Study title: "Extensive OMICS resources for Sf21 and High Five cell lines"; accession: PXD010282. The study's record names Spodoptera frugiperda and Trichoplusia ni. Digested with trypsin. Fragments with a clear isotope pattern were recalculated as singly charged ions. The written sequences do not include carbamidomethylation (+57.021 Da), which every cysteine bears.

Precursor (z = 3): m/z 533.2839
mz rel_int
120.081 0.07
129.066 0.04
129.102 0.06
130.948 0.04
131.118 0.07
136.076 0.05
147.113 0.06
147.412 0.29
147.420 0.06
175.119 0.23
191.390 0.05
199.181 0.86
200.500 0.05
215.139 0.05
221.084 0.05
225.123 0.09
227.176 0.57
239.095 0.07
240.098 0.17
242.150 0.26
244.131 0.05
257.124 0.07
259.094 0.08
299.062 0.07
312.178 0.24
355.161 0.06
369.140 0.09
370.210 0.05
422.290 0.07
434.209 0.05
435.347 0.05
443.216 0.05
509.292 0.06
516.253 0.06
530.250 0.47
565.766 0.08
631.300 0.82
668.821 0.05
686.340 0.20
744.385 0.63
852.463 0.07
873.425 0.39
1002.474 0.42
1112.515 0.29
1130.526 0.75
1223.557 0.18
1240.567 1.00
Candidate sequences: {"ILIQQEELTSMHR": "99%"}
PTMs: none | Monoisotopic mass: 1596.8294 Da | Mass error: +0.3 ppm | Explained intensity: 78% | Cleavages seen: 10 of 12 | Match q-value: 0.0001 | From protein: Autophagy-related protein 16 isoform X1 (LOC113496719, A0A7E5VU17) | Position in protein: 89-101 | Species: Trichoplusia ni | Observed mass: 1596.830 Da | Stretches of unproven order: I3-Q4
Marked peaks: 175.119 y1; 199.181 a2; 215.139 internal-LT; 227.176 b2; 242.150 internal-IQ; 257.124 internal-QQ; 259.094 internal-EE; 312.178 y2; 370.210 internal-IQQ; 443.216 y3; 530.250 y4; 565.766 y9^2; 631.300 y5; 686.340 y11^2; 744.385 y6; 873.425 y7; 1002.474 y8; 1112.515 y9-H2O; 1130.526 y9; 1240.567 y10-H2O